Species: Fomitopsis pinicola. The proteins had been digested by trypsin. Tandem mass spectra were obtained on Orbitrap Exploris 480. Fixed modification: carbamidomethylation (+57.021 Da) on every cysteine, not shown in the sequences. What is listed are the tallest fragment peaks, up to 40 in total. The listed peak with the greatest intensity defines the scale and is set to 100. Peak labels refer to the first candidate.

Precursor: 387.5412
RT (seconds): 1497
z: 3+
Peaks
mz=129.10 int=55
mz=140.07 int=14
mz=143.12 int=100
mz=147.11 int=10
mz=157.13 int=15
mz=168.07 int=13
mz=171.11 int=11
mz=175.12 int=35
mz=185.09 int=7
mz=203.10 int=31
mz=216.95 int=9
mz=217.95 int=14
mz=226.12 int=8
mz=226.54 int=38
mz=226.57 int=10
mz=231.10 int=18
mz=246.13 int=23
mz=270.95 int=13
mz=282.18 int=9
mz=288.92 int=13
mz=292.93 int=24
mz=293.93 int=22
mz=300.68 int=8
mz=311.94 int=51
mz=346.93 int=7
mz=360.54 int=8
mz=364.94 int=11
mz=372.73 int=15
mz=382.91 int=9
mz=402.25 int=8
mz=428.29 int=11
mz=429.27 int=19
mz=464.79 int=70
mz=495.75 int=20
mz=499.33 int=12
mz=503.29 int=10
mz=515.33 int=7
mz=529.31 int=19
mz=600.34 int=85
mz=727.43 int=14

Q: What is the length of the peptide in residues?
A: 10 residues.

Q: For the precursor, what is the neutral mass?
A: The value is 1159.602 Da, the product of (m/z − 1.00728) and 3.

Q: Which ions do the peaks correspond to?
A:
m/z 143.12: a2
m/z 171.11: b2
m/z 175.12: y1
m/z 300.68: y5^2
m/z 402.25: y3
m/z 495.75: y8^2
m/z 503.29: y4
m/z 600.34: y5

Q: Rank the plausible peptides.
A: GLM[+15.9949]DKPTNIR
Confidence: 0.99
Alternative assignments: none in contention

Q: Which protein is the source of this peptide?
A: Elongation factor 2 (FOMPIDRAFT_1023239, S8E972, Fomitopsis schrenkii), residues 11 to 20.